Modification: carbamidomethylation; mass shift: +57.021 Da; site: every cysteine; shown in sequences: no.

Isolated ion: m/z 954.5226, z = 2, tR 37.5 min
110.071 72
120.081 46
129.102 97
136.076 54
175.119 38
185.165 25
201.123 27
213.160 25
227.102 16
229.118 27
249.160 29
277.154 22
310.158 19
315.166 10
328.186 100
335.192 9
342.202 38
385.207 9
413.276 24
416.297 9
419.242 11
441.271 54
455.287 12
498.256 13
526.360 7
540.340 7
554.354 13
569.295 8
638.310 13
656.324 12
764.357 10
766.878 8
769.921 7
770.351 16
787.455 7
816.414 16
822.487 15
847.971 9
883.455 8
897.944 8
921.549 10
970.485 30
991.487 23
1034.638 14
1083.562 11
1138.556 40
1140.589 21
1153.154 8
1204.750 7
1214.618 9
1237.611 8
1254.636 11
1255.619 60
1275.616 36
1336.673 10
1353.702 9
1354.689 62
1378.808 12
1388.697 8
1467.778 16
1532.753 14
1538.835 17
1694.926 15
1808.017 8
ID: VLDLIVN(+0.98)GISINSAYTSK
Assignment confidence: confident
Mods: deamidation on N7
Molecular formula: C85H142N20O29
Calculated mass: 1907.0252 Da
Precursor error: +2.9 ppm
Share of listed intensity explained: 53%
Bonds covered: 13 of 17
Organism: Homo sapiens
Measured neutral mass: 1907.031 Da
Assignments: 129.102: y1-H2O | 136.076: imm Y | 185.165: a2 | 213.160: b2 | 315.166: int. SIN | 328.186: b3 | 335.192: y3 | 342.202: int. LDL | 385.207: int. IVN(+0.98)G | 413.276: a4 | 441.271: b4 | 455.287: int. LDLI | 498.256: y4 | 526.360: a5 | 554.354: b5 | 569.295: y5 | 638.310: y6-H2O | 656.324: y6 | 883.455: y8 | 970.485: y9 | 1083.562: y10 | 1140.589: y11 | 1237.611: y12-H2O | 1255.619: y12 | 1336.673: y13-H2O | 1354.689: y13 | 1467.778: y14

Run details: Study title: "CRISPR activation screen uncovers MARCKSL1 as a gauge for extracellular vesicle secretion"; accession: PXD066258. Sample organism: Homo sapiens. Digestion was done with trypsin. Frag. method: HCD.